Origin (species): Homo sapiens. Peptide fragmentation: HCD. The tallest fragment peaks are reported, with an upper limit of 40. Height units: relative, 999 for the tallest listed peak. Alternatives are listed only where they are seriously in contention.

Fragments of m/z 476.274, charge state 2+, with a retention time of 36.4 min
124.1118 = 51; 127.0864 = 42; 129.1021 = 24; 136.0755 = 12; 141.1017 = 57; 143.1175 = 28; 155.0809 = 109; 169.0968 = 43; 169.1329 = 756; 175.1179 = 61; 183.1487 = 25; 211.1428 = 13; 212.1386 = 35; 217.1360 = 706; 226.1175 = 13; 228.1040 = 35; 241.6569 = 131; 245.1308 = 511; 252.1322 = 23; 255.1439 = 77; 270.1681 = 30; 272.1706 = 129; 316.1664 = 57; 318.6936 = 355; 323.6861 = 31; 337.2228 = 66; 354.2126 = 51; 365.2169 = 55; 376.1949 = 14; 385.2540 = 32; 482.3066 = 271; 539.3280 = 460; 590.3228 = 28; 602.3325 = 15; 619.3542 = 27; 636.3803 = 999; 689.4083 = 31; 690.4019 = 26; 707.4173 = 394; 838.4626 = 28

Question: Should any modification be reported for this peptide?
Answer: No, nothing to report.

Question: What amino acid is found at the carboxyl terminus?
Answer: R = arginine.

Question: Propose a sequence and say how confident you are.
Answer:
- LMAPGPLPR, 99%

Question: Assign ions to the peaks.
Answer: internal-PG-CO = 127.09 | internal-AP-CO = 141.10 | internal-PG = 155.08 | internal-AP = 169.10 | y1 = 175.12 | internal-PL-CO = 183.15 | internal-PL = 211.14 | a2 = 217.14 | internal-APG = 226.12 | y4++ = 241.66 | b2 = 245.13 | internal-PGP = 252.13 | y2-NH3 = 255.14 | y5++ = 270.17 | y2 = 272.17 | b3 = 316.17 | y6++ = 318.69 | y7++ = 354.21 | internal-PGPL = 365.22 | y3 = 385.25 | y4 = 482.31 | y5 = 539.33 | y6-NH3 = 619.35 | y6 = 636.38 | y7 = 707.42 | y8 = 838.46

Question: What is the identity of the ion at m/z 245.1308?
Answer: At m/z 245.1308: b2, corresponding to the first 2 residues (LM), charge 1+.

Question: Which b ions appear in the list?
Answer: b2 and b3.

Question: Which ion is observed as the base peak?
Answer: At m/z 636.3803: y6, corresponding to the last 6 residues (PGPLPR), charge 1+.